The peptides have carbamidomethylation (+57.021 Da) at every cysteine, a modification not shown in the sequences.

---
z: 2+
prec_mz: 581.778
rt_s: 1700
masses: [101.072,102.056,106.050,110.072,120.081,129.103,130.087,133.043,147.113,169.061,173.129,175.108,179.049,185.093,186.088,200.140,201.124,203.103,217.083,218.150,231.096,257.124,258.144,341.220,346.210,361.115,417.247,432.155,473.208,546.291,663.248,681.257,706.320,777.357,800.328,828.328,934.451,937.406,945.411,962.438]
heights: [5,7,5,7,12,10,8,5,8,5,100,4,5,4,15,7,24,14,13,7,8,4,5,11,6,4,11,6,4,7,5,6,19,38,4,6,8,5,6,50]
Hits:
#1 SIGQACEAQAK - 99%
Molecular formula: C46H79N15O18S
Theoretical neutral mass: 1161.5448 Da
Intensity explained: 75%
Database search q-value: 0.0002
Order not shown by the fragments: S1-I2
Fragment ions: 147.113 is y1, 218.150 is y2, 346.210 is y3, 417.247 is y4, 546.291 is y5, 706.320 is y6, 777.357 is y7, 962.438 is y9, 201.124 is b2, 258.144 is b3, 945.411 is b9, 129.103 is y1-H2O, 130.087 is y1-NH3, 200.140 is y2-H2O, 473.208 is y9-NH3^2, 800.328 is b8-NH3, 173.129 is a2, 186.088 is int(GQ), 257.124 is int(GQA), 361.115 is int(ACE), 432.155 is int(ACEA), 101.072 is immonium Q, 102.056 is immonium E, 133.043 is immonium C(cam)

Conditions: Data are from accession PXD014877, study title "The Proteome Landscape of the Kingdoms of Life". Sample details: organism: Gallus gallus; fraction: high-pH fraction 7. Enzyme: trypsin. For these measurements the instrument was Q Exactive and fragmentation was done by HCD.